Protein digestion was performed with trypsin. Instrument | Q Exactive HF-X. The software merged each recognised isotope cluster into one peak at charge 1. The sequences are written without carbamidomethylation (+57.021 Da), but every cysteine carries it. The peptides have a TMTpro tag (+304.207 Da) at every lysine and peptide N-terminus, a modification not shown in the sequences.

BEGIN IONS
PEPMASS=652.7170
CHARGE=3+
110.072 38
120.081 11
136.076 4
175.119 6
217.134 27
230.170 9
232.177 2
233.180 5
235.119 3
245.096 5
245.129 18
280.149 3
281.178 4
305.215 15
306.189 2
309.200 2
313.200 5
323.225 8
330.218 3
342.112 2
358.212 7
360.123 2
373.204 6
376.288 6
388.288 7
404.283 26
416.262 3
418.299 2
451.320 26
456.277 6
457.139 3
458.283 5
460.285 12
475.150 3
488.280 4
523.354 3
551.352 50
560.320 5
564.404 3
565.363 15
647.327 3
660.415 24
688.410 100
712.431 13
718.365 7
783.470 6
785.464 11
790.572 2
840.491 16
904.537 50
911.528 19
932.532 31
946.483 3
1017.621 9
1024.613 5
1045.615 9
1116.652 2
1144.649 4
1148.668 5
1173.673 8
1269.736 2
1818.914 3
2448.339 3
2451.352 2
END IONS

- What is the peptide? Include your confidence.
  #1 VFHPFIAGAFNK: 0.99

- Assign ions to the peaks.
  b3 = 688.410 | a5 = 904.537 | b2 = 551.352 | Imm-H = 110.072 | b5 = 932.532 | int. PF-28 = 217.134 | b1 = 404.283 | y1 = 451.320 | a3 = 660.415 | y6 = 911.528 | int. PF = 245.129 | y5 = 840.491 | y2 = 565.363 | cleaved tag = 305.215 | y3 = 712.431 | Imm-F = 120.081 | b4 = 785.464 | b6 = 1045.615 | a6 = 1017.621 | b8 = 1173.673 | int. PFI = 358.212 | a1 = 376.288 | y4 = 783.470 | y7 = 1024.613 | int. HP = 235.119 | a2 = 523.354 | b7 = 1116.652